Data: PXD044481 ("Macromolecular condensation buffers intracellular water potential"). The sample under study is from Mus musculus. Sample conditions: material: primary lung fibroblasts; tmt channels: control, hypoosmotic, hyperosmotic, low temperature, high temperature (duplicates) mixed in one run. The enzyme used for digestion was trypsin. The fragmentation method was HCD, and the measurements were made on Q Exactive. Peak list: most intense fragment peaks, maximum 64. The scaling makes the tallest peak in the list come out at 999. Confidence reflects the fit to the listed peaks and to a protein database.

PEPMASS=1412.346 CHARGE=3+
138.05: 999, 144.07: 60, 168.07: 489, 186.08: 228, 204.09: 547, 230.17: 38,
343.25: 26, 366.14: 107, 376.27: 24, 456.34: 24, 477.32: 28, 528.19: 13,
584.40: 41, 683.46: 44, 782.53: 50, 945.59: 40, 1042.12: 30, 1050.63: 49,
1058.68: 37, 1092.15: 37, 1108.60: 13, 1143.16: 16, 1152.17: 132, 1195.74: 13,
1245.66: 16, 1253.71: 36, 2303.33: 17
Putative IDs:
1. [+229.1629]-LLQVVYLHSNNITK[+229.1629] carrying about 2134 Da of N-glycan of unsettled composition, taking the precursor as the M+1 isotope peak - probable
Fragment ions: 138.05 = ox HexNAc fragment | 204.09 = ox HexNAc | 168.07 = ox HexNAc-2H2O | 186.08 = ox HexNAc-H2O | 1152.17 = Y1(2+) | 366.14 = ox HexHexNAc | 144.07 = ox HexNAc fragment | 782.53 = b5 | 1050.63 = Y0(2+) | 683.46 = b4 | 584.40 = b3 | 945.59 = b6 | 230.17 = cleaved tag | 1058.68 = b7 | 1253.71 = Y2(2+) | 477.32 = y2 | 343.25 = b1 | 456.34 = b2 | 376.27 = y1 | 2303.33 = Y1 | 1195.74 = b8 | 528.19 = ox Hex2HexNAc